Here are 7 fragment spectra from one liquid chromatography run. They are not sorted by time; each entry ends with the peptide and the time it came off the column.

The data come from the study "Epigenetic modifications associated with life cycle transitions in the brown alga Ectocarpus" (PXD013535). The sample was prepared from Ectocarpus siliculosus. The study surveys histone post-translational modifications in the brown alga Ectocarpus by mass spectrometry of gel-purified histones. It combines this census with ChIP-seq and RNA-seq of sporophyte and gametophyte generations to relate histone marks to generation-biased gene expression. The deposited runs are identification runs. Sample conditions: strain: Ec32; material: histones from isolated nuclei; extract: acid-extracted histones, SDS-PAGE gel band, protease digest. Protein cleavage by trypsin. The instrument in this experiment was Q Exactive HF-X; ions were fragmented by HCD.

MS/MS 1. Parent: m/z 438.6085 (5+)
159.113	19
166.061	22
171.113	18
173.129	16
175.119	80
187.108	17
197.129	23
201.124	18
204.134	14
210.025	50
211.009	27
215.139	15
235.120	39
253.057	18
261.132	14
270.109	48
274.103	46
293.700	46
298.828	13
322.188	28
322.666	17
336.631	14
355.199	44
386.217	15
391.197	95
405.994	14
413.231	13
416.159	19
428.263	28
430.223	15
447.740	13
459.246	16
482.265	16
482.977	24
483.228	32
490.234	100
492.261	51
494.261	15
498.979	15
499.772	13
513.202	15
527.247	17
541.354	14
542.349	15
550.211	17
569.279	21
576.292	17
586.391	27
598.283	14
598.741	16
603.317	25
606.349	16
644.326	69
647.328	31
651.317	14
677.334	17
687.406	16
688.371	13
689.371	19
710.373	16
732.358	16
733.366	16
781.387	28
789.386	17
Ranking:
  VPHYDM[Oxidation]HGVNEIHGQHFR (99%)
Peaks accounted for: y(1) at 175.12; b(2) at 197.13; y(6)^3 at 261.13; y(7)^3 at 298.83; y(2) at 322.19; y(5)^2 at 322.67; y(6)^2 at 391.20; HYD internal at 416.16; y(7)^2 at 447.74; y(3) at 459.25; y(9)^2 at 569.28; y(5) at 644.33; y(11)^2 at 647.33; y(6) at 781.39
Elution time: 29.7 minutes

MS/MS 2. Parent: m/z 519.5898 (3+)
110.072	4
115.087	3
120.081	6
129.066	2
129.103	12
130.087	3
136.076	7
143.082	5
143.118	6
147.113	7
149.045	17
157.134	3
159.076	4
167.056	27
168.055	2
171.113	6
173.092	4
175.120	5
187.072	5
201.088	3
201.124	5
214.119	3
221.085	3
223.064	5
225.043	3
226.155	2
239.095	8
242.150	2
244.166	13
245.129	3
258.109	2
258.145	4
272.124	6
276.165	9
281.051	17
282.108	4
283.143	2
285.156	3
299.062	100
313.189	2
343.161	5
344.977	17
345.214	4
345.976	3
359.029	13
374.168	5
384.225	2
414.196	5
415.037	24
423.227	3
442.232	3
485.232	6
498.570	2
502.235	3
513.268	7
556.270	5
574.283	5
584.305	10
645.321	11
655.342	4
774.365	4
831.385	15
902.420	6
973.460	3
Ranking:
  VAAEAAAAAGEANDTPK (99%)
Peaks accounted for: y(1)-18 at 129.10; y(1)-17 at 130.09; a(2) at 143.12; y(1) at 147.11; b(2) at 171.11; AAA internal at 214.12; y(2)-18 at 226.16; b(3) at 242.15; y(2) at 244.17; AGE internal at 258.11; AAE internal at 272.12; AAAA internal at 285.16; AAEA internal at 343.16; y(3) at 345.21; b(5) at 442.23; b(6) at 513.27; y(5)-18 at 556.27; y(5) at 574.28; b(7) at 584.31; y(6) at 645.32; b(8) at 655.34; y(7) at 774.37; y(8) at 831.39; y(9) at 902.42; y(10) at 973.46
Elution time: 34.0 minutes

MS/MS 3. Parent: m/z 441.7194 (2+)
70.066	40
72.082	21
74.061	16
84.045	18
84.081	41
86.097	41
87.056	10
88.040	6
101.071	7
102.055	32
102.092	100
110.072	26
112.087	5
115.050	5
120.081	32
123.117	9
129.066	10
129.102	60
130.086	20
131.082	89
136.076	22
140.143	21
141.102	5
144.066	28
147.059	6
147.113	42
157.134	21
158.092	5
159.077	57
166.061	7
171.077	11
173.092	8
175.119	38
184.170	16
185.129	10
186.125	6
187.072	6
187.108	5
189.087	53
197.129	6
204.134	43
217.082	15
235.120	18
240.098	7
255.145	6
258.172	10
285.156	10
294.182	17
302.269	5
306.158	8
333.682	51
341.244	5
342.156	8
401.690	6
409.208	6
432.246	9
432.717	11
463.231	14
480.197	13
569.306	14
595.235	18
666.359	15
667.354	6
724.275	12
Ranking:
  DTPHLDGK (99%)
Peaks accounted for: imm P at 70.07; imm T at 74.06; imm K-17 at 84.08; imm L/I at 86.10; a(1) at 88.04; imm H at 110.07; y(1)-18 at 129.10; y(1)-17 at 130.09; y(1) at 147.11; y(2)-18 at 186.13; y(2)-17 at 187.11; a(2) at 189.09; y(2) at 204.13; b(2) at 217.08; y(5)^2 at 285.16; y(6)^2 at 333.68; y(4) at 432.25; p-18^2 at 432.72; PHLD internal at 463.23; y(5) at 569.31; y(6) at 666.36
Elution time: 22.4 minutes

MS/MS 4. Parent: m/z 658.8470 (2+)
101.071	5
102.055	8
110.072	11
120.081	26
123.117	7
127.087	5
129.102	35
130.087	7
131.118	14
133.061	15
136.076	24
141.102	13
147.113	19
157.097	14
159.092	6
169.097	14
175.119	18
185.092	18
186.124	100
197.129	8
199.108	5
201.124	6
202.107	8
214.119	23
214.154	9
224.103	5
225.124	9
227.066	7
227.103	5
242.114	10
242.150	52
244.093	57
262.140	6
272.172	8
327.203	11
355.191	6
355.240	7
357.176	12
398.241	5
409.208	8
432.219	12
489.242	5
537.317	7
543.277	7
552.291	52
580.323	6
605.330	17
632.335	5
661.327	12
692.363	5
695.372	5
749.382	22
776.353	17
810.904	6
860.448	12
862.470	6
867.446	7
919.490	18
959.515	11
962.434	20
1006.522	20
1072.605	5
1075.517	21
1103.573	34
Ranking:
  NVPSGLGSPVFDK (99%)
Peaks accounted for: imm F at 120.08; y(1)-18 at 129.10; y(1)-17 at 130.09; y(1) at 147.11; a(2) at 186.12; b(2) at 214.12; PSG-18 internal at 224.10; PSG internal at 242.11; y(2) at 262.14; y(3) at 409.21; y(11)^2 at 552.29; y(5) at 605.33; y(6) at 692.36; y(7) at 749.38; y(8) at 862.47; y(9) at 919.49; y(10) at 1006.52; y(11) at 1103.57
Probable co-eluting peptide: LQIWDTAGQER (2+, m/z 658.83): y(1) at 175.12; b(2) at 242.15; y(3) at 432.22; y(4) at 489.24; y(6) at 661.33; y(7) at 776.35; y(8) at 962.43; y(9) at 1075.52
Elution time: 56.7 minutes

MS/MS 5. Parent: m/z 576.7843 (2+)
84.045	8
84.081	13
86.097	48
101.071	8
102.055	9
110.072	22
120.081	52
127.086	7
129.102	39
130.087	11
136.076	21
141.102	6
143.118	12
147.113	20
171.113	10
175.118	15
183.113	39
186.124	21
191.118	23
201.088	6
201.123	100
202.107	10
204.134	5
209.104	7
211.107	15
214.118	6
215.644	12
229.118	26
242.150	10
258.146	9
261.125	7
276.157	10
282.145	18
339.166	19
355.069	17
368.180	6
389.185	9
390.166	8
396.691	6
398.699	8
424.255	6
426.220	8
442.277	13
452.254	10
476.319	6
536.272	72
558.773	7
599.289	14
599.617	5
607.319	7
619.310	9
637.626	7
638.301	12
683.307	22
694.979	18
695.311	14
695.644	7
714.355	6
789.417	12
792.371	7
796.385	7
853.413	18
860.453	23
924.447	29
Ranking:
  EVAGLM[Oxidation]PYEK (99%)
Peaks accounted for: imm E-18 at 84.05; imm K-17 at 84.08; imm L/I at 86.10; a(1) at 102.06; y(1)-18 at 129.10; y(1)-17 at 130.09; imm Y at 136.08; VA-28 internal at 143.12; y(1) at 147.11; VA internal at 171.11; a(2) at 201.12; b(2)-18 at 211.11; b(2) at 229.12; AGL internal at 242.15; y(2)-18 at 258.15; LM[Oxidation] internal at 261.13; y(2) at 276.16; b(3)-18 at 282.15; b(4)-18 at 339.17; AGLM[Oxidation] internal at 389.19; PYE internal at 390.17; y(6)^2 at 398.70; b(5)-18 at 452.25; y(4) at 536.27; b(6)-18 at 599.29; y(5)-64 at 619.31; y(5) at 683.31; b(7) at 714.36; y(7)-64 at 789.42; y(6) at 796.39; y(7) at 853.41; y(8)-64 at 860.45; y(8) at 924.45
Elution time: 41.0 minutes

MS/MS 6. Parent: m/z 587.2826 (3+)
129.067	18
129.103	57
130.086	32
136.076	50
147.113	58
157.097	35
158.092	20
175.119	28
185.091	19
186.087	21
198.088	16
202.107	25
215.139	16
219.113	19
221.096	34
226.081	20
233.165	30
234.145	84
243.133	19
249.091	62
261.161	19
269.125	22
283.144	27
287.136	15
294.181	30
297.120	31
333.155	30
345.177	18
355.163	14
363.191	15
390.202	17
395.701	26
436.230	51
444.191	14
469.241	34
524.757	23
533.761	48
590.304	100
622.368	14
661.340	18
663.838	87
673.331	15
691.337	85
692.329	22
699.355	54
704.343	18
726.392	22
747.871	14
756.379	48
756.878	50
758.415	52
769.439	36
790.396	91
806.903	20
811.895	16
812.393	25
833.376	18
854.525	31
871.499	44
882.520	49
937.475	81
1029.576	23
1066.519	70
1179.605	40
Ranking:
  M[Oxidation]TNAFLEFVGRDESK (99%)
Peaks accounted for: y(1)-18 at 129.10; y(1)-17 at 130.09; y(1) at 147.11; VG internal at 157.10; NA-28 internal at 158.09; b(2)-64 at 185.09; NA internal at 186.09; LE-28 internal at 215.14; AF internal at 219.11; a(2) at 221.10; FL-28 internal at 233.17; y(2) at 234.15; LE internal at 243.13; b(2) at 249.09; FL internal at 261.16; TNA-18 internal at 269.13; TNA internal at 287.14; NAF internal at 333.16; y(3)-18 at 345.18; y(3) at 363.19; FLE internal at 390.20; y(8)^2 at 469.24; y(9)-18^2 at 524.76; y(9)^2 at 533.76; y(10)^2 at 590.30; y(11)^2 at 663.84; y(6)-18 at 673.33; y(6) at 691.34; y(12)^2 at 699.36; y(13)-17^2 at 747.87; y(13)^2 at 756.38; y(13)^2 13C at 756.88; y(14)^2 at 806.90; y(8) at 937.48; y(9) at 1066.52; y(10) at 1179.61
Elution time: 61.5 minutes

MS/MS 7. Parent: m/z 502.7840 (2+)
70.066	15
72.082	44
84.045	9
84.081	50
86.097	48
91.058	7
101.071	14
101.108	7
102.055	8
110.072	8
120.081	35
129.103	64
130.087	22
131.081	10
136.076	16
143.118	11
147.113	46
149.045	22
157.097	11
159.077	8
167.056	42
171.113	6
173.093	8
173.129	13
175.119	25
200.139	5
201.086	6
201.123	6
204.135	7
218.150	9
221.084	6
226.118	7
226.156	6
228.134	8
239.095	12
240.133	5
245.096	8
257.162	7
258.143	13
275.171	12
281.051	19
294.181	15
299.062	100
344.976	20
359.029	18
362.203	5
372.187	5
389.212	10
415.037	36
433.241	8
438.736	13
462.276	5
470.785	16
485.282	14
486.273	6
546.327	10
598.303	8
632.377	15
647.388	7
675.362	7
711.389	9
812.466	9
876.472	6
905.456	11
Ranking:
  KPM[Oxidation]PQIFK (99%)
Peaks accounted for: imm P at 70.07; imm Q-17 at 84.05; imm K-17 at 84.08; imm L/I at 86.10; imm Q at 101.07; a(1) at 101.11; imm F at 120.08; y(1)-18 at 129.10; y(1)-17 at 130.09; y(1) at 147.11; b(2) at 226.16; y(2) at 294.18; y(7)^2 at 438.74; p-64^2 at 470.79; PQIF internal at 486.27; b(5) at 598.30; y(5) at 632.38; b(6)-64 at 647.39; b(6) at 711.39; y(7)-64 at 812.47; y(7) at 876.47
Elution time: 26.5 minutes